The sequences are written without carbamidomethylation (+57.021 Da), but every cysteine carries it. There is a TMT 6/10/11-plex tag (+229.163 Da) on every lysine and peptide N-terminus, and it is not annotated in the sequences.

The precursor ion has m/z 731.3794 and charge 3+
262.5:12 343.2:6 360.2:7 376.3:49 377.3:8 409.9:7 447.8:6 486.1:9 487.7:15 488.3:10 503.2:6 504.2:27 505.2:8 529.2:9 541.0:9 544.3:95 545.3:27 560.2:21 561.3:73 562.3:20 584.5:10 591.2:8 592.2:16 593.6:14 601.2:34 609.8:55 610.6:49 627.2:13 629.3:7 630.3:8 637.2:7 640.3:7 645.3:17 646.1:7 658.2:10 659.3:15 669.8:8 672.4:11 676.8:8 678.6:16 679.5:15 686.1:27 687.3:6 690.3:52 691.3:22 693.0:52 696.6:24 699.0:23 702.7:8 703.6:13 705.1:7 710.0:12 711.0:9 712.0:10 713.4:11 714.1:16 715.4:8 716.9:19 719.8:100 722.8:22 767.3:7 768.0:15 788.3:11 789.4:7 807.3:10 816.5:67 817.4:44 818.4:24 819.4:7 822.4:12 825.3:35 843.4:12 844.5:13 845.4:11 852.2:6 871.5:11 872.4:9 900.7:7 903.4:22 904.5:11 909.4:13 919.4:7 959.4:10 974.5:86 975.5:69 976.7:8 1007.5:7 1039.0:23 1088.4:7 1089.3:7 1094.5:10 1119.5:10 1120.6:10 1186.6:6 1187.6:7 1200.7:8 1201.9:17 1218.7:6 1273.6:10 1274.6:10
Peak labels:
376.3: y1
504.2: y2
561.3: y3
690.3: y4
818.4: y5
919.4: y6
1218.7: y9
609.8: y9^2
645.3: y10^2
702.7: y11^2
825.3: y13^2
544.3: b3
788.3: b5
903.4: b6
974.5: b7
1186.6: b9
1273.6: b10
816.5: b13^2
909.4: b15^2
767.3: y12-H2O^2
807.3: b13-H2O^2
377.3: y1 isotope
505.2: y2 isotope
545.3: b3 isotope
562.3: y3 isotope
691.3: y4 isotope
789.4: b5 isotope
819.4: y5 isotope
904.5: b6 isotope
975.5: b7 isotope
1274.6: b10 isotope
Candidate peptides:
* NSLPFDAPDSTQEGQK (confidence 99%)
Modifications: only the fixed ones
Error: +0.0 ppm
Share of listed intensity explained: 46%
Protein: Hyccin 2 (HYCC2, Q8IXS8)
Position in protein: 284-299
Observed mass: 2191.116 Da
Order taken from the database: N1-L3, P4-F5, P8-D9

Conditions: The sample material stems from Homo sapiens. The sample: material: cells (streptavidin-enriched proximity-labeled proteins); genotype: doxycycline-inducible AT1R-APEX overexpression; extract: biotin-streptavidin enrichment; method: TMT multiplexed labeling, Orbitrap. For digestion, trypsin was used. Fragmented by CID. Fragment masses are of low resolution, good to about 0.5 m/z.